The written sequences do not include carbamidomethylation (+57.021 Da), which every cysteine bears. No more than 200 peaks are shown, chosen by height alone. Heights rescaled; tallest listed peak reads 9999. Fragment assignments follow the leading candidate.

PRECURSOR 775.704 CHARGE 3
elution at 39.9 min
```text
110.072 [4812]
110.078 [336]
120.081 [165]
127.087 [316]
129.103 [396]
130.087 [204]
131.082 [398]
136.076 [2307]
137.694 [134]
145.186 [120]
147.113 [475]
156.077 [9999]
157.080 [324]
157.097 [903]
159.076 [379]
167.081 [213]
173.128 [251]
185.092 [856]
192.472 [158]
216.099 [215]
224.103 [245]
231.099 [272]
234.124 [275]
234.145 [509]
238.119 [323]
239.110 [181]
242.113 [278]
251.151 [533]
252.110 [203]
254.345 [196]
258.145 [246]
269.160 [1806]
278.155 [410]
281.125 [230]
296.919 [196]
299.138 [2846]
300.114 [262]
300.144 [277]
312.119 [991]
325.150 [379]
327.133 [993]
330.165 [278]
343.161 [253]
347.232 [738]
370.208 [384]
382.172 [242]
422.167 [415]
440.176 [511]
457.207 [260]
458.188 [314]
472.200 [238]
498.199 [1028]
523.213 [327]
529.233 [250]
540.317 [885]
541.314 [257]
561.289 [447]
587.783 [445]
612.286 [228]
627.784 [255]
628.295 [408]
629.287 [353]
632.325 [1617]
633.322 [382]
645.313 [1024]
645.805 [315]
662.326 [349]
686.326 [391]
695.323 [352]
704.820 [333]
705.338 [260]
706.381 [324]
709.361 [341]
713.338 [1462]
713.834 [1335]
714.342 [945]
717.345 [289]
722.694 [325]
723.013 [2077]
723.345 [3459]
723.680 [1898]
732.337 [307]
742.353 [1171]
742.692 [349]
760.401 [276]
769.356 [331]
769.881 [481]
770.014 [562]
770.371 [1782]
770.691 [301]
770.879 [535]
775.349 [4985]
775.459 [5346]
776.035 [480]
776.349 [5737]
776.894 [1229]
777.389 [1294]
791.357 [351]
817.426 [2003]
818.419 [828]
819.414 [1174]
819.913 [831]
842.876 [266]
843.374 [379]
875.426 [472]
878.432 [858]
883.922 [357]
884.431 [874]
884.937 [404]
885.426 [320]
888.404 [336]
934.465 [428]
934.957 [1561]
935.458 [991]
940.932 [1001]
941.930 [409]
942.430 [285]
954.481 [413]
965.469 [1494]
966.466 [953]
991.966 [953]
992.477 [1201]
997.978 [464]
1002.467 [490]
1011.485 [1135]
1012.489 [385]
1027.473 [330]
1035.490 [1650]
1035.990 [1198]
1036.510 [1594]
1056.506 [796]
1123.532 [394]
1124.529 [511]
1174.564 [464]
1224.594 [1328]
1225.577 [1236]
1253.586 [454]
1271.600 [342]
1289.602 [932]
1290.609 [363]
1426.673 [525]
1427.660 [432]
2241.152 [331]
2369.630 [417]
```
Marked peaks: y1 +H 156.077, y2 +I 269.160, y3 +T 370.208, y5 +GL 540.317, y7 +GY 760.401, y8 +G 817.426, y9 +H 954.481, y10 +G 1011.485, y11 +Y 1174.564, y11^2 587.783, y13^2 +HN 713.338, y14^2 +I 769.881, y15^2 +V 819.414, y16^2 +E 883.922, y17^2 +T 934.465, y18^2 +N[Deamidated] 991.966, y19^2 +S 1035.490, y20^3 +P 723.013, b2 +TG 159.076, b4 +PS 343.161, b5 +N[Deamidated] 458.188, y2-18 251.151, y12-17 1271.600, y13-17^2 704.820, y16-17^2 875.426, b3-18 238.119, b4-18 325.150, b5-18 440.176, a2 131.082, precursor-17^3 770.014, internal PS-28 157.097, internal PS-18 167.081, internal PS 185.092, internal GPS-18 224.103, internal TE 231.099, internal GPS 242.113, internal HN 252.110, internal TEV 330.165, immonium H 110.072, immonium Y 136.076, y1 13C 157.080, y13^2 13C 713.834, y13^2 13C2 714.342, y20^3 13C 723.345, y20^3 13C2 723.680, y15^2 13C 819.913, y10 13C 1012.489, y19^2 13C 1035.990
Top candidate: TGPSN[Deamidated]TEVIHNYGHGGYGLTIH
Certainty: 90%
Other possibilities: TGPSNTEVIHN[Deamidated]YGHGGYGLTIH, 10%
Monoisotopic mass: 2324.0822 Da
Matched intensity: 43%
Backbone bonds with an ion: 17 of 21
Protein: D-amino-acid oxidase (DAO, P14920)
Observed mass: 2324.090 Da
Stretches of unproven order: T1-G2, H10-N11, G16-Y17, G18-L19

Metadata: The material is from Homo sapiens. Acquired with HCD fragmentation.